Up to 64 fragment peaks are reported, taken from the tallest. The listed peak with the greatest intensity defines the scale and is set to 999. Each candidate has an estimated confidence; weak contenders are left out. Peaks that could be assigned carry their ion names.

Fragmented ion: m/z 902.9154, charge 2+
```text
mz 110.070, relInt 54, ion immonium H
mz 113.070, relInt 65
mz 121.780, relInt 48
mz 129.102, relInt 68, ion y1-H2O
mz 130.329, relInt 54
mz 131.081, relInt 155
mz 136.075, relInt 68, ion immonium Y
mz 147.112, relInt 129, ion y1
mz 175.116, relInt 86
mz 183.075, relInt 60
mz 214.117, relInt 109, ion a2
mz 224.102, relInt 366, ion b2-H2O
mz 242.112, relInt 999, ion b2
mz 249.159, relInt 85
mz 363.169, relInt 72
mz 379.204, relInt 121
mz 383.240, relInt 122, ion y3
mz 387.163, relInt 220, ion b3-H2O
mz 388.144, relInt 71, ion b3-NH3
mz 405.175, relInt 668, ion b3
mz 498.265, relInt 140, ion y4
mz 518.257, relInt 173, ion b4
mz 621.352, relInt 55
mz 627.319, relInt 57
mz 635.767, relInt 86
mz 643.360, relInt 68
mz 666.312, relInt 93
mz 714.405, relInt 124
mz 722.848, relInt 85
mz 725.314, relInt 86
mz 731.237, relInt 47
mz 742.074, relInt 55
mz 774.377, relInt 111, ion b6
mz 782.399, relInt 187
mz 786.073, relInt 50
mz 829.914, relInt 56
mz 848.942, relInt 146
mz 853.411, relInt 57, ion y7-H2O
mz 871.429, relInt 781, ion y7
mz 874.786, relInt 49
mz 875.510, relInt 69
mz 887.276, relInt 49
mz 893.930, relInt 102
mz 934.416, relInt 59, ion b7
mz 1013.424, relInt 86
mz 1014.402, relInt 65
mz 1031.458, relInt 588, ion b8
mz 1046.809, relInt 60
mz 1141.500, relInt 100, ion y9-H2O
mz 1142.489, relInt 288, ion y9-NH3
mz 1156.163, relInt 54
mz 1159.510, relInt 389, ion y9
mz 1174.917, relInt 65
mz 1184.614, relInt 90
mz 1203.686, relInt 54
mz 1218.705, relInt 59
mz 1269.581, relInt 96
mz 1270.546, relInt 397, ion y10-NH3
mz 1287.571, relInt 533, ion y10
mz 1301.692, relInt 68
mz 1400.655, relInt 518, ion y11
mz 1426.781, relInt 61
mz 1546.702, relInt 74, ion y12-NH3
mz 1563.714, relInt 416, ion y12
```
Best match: [Acetyl]-AQYLQQC[Carbamidomethyl]PFEDHVK (secure, 99%)
Mods: acetylation on the N-terminus and carbamidomethylation on C7; Mass error: -4.9 ppm; Explained intensity: 72%; Bonds covered: 10 of 13; Protein match: Albumin (ALB, P02768); Position in protein: 52-65; Organism: Homo sapiens; Residues whose order the peaks leave open: A1-Q2, F9-E10, H12-V13

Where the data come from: Source organism: Homo sapiens. Fragmented by HCD.